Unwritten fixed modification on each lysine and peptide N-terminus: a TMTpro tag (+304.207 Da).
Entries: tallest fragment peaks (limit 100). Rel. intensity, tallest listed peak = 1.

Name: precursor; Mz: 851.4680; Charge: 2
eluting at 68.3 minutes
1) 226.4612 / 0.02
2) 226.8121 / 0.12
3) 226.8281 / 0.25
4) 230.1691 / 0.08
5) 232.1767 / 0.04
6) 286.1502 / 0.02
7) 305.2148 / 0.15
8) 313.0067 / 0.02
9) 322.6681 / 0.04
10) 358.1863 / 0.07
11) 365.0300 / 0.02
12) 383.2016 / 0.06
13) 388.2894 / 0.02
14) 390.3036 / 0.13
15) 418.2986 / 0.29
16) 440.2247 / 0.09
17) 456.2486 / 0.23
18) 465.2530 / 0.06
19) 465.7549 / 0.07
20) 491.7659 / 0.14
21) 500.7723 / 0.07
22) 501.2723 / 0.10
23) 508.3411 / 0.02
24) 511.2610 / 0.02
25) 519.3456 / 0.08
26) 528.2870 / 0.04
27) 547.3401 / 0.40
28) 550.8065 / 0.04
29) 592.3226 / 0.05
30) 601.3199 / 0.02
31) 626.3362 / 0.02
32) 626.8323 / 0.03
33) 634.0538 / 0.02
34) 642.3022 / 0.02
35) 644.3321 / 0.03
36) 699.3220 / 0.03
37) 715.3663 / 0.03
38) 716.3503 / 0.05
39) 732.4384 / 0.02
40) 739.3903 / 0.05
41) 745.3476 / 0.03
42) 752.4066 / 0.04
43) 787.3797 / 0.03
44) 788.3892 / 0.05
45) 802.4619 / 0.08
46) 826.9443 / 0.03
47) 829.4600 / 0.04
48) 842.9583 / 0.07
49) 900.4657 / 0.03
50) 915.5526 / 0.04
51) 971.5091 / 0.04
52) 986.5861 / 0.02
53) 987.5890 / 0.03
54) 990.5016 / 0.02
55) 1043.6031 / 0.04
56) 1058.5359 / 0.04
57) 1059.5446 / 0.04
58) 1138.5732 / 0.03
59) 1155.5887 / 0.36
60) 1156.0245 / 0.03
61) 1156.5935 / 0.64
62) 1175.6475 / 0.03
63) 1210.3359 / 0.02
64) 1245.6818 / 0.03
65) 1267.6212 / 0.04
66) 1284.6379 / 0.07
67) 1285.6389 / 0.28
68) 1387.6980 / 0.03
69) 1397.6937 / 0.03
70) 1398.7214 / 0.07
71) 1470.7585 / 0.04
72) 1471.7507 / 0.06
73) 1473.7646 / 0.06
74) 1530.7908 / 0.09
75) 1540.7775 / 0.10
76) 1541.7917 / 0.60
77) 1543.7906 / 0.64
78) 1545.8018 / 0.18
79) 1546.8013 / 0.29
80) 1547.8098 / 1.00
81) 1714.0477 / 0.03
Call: LEPSALAGMAGPQR
ID confidence: firm, 99%
Runners-up: -
Molecular formula: C67[13C]7H125N19[15N]2O22S
Intensity explained: 28%
Bonds covered: 10 of 13
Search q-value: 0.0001
Stretches of unproven order: G11-R14
Peak identities:
286.1502  y2-NH3+
305.2148  cleaved tag
383.2016  y3-NH3+
390.3036  a1+
418.2986  b1+
440.2247  y4-NH3+
511.2610  y5-NH3+
519.3456  a2+
528.2870  y5+
547.3401  b2+
642.3022  y6-NH3+
699.3220  y7-NH3+
716.3503  y7+
787.3797  y8+
802.4619  b5+
842.9583  p-NH3++
900.4657  y9+
915.5526  b6+
971.5091  y10+
986.5861  b7+
987.5890  b7+ isotope
1043.6031  b8+
1058.5359  y11+
1059.5446  y11+ isotope
1138.5732  y12-NH3+
1155.5887  y12+
1245.6818  b10+
1267.6212  y13-NH3+
1284.6379  y13+

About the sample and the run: Proteins were digested with trypsin. Instrument of acquisition: Orbitrap Fusion Lumos.